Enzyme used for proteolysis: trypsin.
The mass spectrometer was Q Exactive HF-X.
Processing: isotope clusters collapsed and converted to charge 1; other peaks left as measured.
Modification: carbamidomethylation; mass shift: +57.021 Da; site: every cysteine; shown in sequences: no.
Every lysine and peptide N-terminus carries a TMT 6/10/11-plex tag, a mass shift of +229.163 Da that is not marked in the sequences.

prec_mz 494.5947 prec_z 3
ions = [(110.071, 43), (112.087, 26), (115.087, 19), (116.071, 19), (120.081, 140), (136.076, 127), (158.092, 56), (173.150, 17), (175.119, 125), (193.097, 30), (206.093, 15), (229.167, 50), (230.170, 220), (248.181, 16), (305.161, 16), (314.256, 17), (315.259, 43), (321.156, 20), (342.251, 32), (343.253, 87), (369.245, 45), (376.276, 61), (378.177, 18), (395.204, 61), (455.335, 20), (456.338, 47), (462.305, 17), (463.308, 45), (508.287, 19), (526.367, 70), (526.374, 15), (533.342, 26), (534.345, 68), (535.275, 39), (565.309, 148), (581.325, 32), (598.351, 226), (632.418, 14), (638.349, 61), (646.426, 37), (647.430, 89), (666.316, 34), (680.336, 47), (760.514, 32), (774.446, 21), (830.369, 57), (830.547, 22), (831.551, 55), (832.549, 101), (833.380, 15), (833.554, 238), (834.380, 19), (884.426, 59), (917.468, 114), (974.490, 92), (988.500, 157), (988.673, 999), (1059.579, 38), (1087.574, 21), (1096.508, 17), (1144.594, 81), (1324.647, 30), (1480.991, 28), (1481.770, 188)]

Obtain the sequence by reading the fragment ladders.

Precursor: m/z 494.5947; charge: 3+; neutral mass: 1480.762 Da.

Take water plus a proton (19.018) as the start and read the y series from the C-terminus:
y1 175.119: +156.101 = R
y3 395.204: +220.085 = a mass that would fit G + Y
y4 508.287: +113.083 = L/I
y5 565.309: +57.022 = G
y6 680.336: +115.027 = D
y8 884.426: +204.090 = a mass that would fit F + G
y10 1096.508: +212.082 = a mass that would fit D + P
Going from the last y ion to the whole peptide (MH+): 385.26 = R with the terminal +229.16

We read the b series from the N-terminus, starting from a proton (1.007):
b ion 598.351: +597.344 = a gap, not read here
b ion 917.468: +319.117 = a gap, not read here
b ion 974.490: +57.022 = G
b ion 1087.574: +113.084 = L/I
b ion 1144.594: +57.020 = G
Last b ion to whole peptide (MH+, less water): 319.16 = a mass that would fit R + Y

Joining the ladders at b 1144.594 and y 175.119: 163.06 = Y

Combined: R(212.082 Da)(204.090 Da)DGLGYR. These steps give only the mass of each gap. L stands for leucine or isoleucine, which have the same mass.

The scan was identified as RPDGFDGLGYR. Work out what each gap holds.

212.082: PD, 212.080 by calculation
204.090: GF, 204.090 by calculation
Peptide mass: 1480.763 Da (calculated).

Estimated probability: 0.99
Peak assignments: b3 598.351, cleaved tag 230.170, parent 1481.770, y5 565.309, imm(F) 120.081, imm(Y) 136.076, y1 175.119, b6 917.468, b7 974.490, b9 1144.594, y3 395.204, b4-NH3 638.349, y8 884.426, y1-NH3 158.092, y6 680.336, a8 1059.579, b3-NH3 581.325, imm(R-NH3) 112.087, b8 1087.574, y2-NH3 321.156, y4 508.287, y3-NH3 378.177, y10 1096.508